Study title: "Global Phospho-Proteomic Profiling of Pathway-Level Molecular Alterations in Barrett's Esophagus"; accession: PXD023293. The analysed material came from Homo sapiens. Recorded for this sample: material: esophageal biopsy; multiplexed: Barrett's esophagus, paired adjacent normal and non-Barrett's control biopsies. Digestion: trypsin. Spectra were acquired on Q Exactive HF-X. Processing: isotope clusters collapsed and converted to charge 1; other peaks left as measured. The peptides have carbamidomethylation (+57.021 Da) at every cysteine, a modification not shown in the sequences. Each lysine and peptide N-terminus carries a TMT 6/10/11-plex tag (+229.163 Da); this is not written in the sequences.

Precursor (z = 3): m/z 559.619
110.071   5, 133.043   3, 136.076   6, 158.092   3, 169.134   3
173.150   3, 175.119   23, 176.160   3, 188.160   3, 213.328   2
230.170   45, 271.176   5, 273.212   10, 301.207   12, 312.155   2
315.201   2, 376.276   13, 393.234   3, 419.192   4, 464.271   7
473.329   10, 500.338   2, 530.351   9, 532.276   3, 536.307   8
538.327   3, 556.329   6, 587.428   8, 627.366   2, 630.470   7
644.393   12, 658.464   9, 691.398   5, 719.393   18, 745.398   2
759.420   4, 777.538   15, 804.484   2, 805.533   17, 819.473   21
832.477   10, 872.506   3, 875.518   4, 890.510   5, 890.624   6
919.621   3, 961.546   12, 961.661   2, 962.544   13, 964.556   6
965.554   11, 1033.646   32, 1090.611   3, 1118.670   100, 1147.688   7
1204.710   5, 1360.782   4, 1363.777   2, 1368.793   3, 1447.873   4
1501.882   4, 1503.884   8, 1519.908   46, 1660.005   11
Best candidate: YAPWCPHCK (35%)
Precursor neutral mass: 1675.835 Da
Interpreted peaks:
imm H	110.071
imm C(cam)	133.043
imm Y	136.076
whole tag	230.170
y1	376.276
b1	393.234
b2	464.271
y2	536.307